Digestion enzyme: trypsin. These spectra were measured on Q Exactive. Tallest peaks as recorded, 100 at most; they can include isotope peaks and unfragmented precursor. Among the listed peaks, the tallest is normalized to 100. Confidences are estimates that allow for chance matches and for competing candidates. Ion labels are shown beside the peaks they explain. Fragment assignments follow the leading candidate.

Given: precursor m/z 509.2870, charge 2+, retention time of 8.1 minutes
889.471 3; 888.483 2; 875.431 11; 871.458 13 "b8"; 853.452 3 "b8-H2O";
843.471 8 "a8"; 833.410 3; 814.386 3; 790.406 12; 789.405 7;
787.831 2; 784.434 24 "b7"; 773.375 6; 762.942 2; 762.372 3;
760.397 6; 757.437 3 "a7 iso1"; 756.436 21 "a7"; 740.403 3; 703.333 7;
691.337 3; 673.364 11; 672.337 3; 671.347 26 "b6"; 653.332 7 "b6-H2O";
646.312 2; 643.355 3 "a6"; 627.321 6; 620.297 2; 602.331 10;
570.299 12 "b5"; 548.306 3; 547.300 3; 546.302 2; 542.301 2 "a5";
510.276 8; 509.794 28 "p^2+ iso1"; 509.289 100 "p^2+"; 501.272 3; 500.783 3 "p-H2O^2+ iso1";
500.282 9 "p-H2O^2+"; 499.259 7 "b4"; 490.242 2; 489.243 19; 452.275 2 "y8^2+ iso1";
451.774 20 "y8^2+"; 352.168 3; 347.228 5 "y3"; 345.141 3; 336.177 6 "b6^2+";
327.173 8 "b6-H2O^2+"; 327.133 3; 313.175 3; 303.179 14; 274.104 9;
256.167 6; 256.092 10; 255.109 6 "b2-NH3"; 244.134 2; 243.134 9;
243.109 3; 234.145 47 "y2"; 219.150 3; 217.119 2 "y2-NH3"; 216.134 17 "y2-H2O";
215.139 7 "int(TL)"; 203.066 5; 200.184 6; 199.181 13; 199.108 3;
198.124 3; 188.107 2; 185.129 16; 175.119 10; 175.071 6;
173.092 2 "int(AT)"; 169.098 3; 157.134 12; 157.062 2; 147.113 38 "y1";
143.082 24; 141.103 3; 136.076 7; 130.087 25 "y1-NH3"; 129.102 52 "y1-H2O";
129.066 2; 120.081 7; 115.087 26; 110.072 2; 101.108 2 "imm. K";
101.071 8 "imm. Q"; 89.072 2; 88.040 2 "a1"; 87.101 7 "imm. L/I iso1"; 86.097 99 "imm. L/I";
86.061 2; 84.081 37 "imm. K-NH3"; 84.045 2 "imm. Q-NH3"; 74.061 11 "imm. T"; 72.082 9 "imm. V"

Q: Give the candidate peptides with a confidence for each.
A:
#1 DRVQATLSK, confident, 99%
Probably co-isolated: AADSAIADGAR (2+, m/z 509.25): 143.082 is b2, 175.119 is y1, 303.179 is y3, 345.141 is b4, 489.243 is y5, 673.364 is y7, 760.397 is y8